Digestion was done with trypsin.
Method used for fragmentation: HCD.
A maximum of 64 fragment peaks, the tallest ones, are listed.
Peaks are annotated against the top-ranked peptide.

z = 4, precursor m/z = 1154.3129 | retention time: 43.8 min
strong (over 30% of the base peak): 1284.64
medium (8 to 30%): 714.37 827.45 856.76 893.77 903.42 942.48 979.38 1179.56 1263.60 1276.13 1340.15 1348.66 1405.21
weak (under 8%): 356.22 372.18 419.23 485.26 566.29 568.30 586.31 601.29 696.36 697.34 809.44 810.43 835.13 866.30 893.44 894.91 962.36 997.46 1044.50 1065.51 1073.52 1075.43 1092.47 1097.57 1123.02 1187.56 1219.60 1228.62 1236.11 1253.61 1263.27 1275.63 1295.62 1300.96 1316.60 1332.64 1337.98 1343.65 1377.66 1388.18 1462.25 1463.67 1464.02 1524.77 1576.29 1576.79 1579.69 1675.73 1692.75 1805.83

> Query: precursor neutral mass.
First m/z − 1.00728, then × 4: 4613.222 Da.

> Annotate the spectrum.
419.23 y4; 566.29 y5; 697.34 y6; 997.46 y8; 1253.61 y11; 1524.77 y14; 1065.51 y19^2+; 1123.02 y20^2+; 1179.56 y21^2+; 1236.11 y22^2+; 1284.64 y23^2+; 856.76 y23^3+; 1348.66 y24^2+; 1405.21 y25^2+; 1576.29 y28^2+; 1263.27 y33^3+; 1300.96 y34^3+; 1343.65 y35^3+; 356.22 b3; 485.26 b4; 586.31 b5; 714.37 b6; 827.45 b7; 942.48 b8; 1073.52 b9; 1187.56 b10; 1316.60 b11; 1463.67 b12; 1692.75 b14; 1805.83 b15; 1275.63 y23-H2O^2+; 1276.13 y23-NH3^2+; 1340.15 y24-NH3^2+; 568.30 b5-H2O; 696.36 b6-H2O; 809.44 b7-H2O; 1675.73 b14-NH3; 372.18 internal LEE; 1263.60 y33^3+ isotope; 1576.79 y28^2+ isotope

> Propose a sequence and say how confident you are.
LLEETQLDMNEFDNLLQPIIDTC(+57.02)TKDAISAGKNWMFSNAK
Posterior probability: 99%

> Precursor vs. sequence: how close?
Error +2.1 ppm vs. calculated m/z 1154.3105.

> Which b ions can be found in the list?
b3, b4, b5, b6, b7, b8, b9, b10, b11, b12, b14 and b15.